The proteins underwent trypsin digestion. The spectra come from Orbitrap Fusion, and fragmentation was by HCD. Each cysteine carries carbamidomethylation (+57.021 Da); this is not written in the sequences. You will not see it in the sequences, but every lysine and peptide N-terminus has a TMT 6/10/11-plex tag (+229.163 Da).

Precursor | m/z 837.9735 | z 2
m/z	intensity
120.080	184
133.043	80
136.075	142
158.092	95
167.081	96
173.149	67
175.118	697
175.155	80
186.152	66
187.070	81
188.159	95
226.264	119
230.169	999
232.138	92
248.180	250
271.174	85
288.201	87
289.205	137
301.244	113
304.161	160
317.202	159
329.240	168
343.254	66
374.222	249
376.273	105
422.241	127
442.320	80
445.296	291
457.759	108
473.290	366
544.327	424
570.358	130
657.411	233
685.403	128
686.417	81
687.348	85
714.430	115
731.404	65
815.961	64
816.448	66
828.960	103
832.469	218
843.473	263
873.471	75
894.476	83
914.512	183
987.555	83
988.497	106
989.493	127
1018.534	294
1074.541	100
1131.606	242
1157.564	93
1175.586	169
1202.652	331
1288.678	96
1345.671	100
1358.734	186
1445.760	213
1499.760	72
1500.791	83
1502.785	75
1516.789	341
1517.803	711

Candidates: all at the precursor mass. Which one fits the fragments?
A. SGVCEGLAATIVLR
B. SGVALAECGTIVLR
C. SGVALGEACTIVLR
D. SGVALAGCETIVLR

C; SGVALGEACTIVLR.

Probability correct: 99%
Peak annotations: Imm-C(cam) at 133.04, y1-NH3 at 158.09, y1 at 175.12, internal GE at 187.07, whole tag at 230.17, y2-NH3 at 271.17, y2 at 288.20, a1 at 289.21, b1 at 317.20, b2 at 374.22, a3 at 445.30, b3 at 473.29, b4 at 544.33, b5 at 657.41, b6 at 714.43, p-H2O^2 at 828.96, y7 at 832.47, b7 at 843.47, b8 at 914.51, y9 at 1018.53, b9 at 1074.54, y10 at 1131.61, b10 at 1175.59, y11 at 1202.65, b11 at 1288.68, y13 at 1358.73